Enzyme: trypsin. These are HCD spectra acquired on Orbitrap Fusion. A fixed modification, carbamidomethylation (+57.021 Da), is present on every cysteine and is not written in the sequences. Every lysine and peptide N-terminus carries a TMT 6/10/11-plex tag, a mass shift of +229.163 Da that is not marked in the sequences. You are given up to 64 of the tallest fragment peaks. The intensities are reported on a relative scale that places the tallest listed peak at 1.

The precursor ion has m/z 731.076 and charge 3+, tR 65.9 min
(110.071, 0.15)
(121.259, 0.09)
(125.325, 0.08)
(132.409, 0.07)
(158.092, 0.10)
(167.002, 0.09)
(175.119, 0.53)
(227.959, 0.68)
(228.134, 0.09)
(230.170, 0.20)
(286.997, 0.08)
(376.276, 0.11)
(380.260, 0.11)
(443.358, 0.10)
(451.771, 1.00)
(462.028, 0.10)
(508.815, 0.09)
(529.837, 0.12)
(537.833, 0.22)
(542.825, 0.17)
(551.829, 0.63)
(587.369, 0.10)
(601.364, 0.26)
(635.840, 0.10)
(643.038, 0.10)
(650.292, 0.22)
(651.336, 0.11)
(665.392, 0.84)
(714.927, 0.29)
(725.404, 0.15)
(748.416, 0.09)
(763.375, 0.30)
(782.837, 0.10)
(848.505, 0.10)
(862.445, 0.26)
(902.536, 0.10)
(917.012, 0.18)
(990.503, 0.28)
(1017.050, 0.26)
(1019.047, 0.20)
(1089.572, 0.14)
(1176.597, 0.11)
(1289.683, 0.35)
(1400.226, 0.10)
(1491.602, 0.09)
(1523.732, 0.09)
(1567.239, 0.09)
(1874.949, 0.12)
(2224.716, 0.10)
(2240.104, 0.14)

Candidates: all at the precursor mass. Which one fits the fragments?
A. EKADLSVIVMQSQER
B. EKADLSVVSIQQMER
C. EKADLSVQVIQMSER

Answer: C

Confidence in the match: 99%
Assigned peaks: 451.771: b4^2 | 665.392: b8^2 | 551.829: b6^2 | 175.119: y1 | 1289.683: y11 | 763.375: y6 | 714.927: b9^2 | 990.503: y8 | 862.445: y7 | 601.364: b7^2 | 650.292: y5 | 230.170: cleaved tag | 917.012: y14^2 | 542.825: b6-H2O^2 | 725.404: precursor-NH3^3 | 1089.572: y9 | 1176.597: y10 | 158.092: y1-NH3 | 902.536: b4 | 228.134: VQ internal